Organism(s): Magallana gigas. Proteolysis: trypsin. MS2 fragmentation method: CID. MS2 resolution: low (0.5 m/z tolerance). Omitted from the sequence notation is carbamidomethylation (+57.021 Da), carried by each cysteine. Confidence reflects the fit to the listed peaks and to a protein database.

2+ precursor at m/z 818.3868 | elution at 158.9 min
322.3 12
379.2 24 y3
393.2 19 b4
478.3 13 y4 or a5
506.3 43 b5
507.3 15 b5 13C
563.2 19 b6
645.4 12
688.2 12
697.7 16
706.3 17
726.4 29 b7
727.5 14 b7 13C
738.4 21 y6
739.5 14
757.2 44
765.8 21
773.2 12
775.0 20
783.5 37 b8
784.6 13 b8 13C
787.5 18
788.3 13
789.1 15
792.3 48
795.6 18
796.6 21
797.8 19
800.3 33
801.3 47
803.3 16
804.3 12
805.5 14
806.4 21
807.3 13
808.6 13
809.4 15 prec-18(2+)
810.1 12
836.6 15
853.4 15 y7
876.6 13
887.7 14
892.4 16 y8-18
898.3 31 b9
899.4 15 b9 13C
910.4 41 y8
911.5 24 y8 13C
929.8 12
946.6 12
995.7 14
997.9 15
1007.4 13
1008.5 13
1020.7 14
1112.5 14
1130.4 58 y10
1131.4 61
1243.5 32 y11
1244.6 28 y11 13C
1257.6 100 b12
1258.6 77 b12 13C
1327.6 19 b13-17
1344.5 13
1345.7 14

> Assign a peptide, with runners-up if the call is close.
(pyro)-QLPAIGYGDPYVSWS - 99%